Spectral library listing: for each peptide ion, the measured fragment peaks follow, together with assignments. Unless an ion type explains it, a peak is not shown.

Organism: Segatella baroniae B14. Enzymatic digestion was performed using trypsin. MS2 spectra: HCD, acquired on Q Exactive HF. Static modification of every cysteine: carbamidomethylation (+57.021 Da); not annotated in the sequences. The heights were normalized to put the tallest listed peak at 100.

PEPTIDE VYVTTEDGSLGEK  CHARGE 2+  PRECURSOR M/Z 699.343
<pre>
129.102 (3) <y1-18>
130.086 (2) <y1-17>
136.076 (64) <immonium Y>
147.113 (4) <y1>
173.128 (5) <internal VT-28>
183.113 (2) <internal VT-18>
185.092 (3) <internal TT-18>
201.123 (8) <internal VT>
203.103 (2) <internal TT>
231.098 (1) <internal TE>
235.144 (100) <a2>
258.145 (2) <y2-18>
263.139 (84) <b2>
276.156 (2) <y2>
333.176 (12) <y3>
346.176 (3) <internal YVT-18>
362.207 (8) <b3>
364.186 (4) <internal YVT>
445.246 (2) <b4-18>
446.261 (10) <y4>
459.214 (2) <y9-18^2>
463.257 (3) <b4>
533.294 (5) <y5>
559.273 (2) <y11-18^2>
590.314 (25) <y6>
640.804 (3) <y12-18^2>
705.341 (19) <y7>
816.374 (4) <y8-18>
834.384 (19) <y8>
917.418 (3) <y9-18>
935.431 (36) <y9>
1018.467 (5) <y10-18>
1036.479 (74) <y10>
1117.536 (5) <y11-18>
1135.547 (49) <y11>
1298.612 (4) <y12>
</pre>
Estimated probability: 0.99

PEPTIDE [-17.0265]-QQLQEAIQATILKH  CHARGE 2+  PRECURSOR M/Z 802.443
<pre>
156.077 (100) <y1>
157.134 (11) <internal AI-28>
185.129 (7) <internal AI>
212.103 (9) <a2>
240.098 (58) <b2>
242.150 (68) <internal QL>
242.186 (19) <internal LK>
258.108 (48) <internal QE>
266.161 (8) <y2-18>
268.165 (10) <internal ATI-18>
284.171 (32) <y2>
286.177 (8) <internal ATI>
325.187 (32) <a3>
329.145 (35) <internal QEA>
353.182 (90) <b3>
370.208 (31) <internal QLQ>
371.192 (25) <internal LQE>
397.257 (33) <y3>
399.260 (11) <internal ATIL>
414.234 (11) <internal IQAT>
442.230 (19) <internal LQEA>
453.245 (7) <a4>
481.240 (52) <b4>
593.256 (11) <b5-17>
610.283 (89) <b5>
611.392 (21) <y5>
617.352 (11) <y11-18^2>
617.846 (18) <y11-17^2>
626.358 (7) <y11^2>
664.299 (10) <b6-17>
681.320 (59) <b6>
682.429 (33) <y6>
682.897 (7) <y12^2>
792.471 (8) <y7-18>
793.456 (36) <y7-17>
793.938 (9) <precursor-17^2>
810.483 (46) <y7>
923.567 (47) <y8>
993.498 (11) <b9>
994.609 (59) <y9>
1105.642 (8) <y10-18>
1123.649 (49) <y10>
1234.683 (12) <y11-17>
1251.703 (11) <y11>
</pre>
Estimated probability: 0.99

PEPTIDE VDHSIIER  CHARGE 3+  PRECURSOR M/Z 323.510
<pre>
72.081 (100) <immonium V>
84.045 (1) <immonium E-18>
86.097 (46) <immonium L/I>
110.072 (17) <immonium H>
112.087 (1) <immonium R-17>
158.092 (2) <y1-17>
173.129 (3) <internal SI-28>
175.119 (27) <y1>
201.123 (2) <internal SI>
207.087 (2) <internal HS-18>
209.126 (2) <y3^2>
215.139 (1) <internal IE-28>
225.098 (15) <internal HS>
243.134 (2) <internal IE>
253.093 (44) <internal DH>
286.151 (4) <y2-18>
287.134 (5) <y2-17>
304.161 (28) <y2>
334.150 (2) <b3-18>
340.125 (7) <internal DHS>
352.161 (6) <b3>
368.708 (7) <y6-18^2>
377.714 (9) <y6^2>
400.219 (3) <y3-17>
411.198 (1) <a4>
417.248 (28) <y3>
421.182 (8) <b4-18>
426.222 (16) <y7-18^2>
435.229 (15) <y7^2>
439.194 (6) <b4>
453.208 (2) <internal DHSI>
530.330 (12) <y4>
534.267 (4) <b5-18>
552.280 (2) <b5>
599.351 (4) <y5-18>
617.362 (36) <y5>
</pre>
Estimated probability: 0.99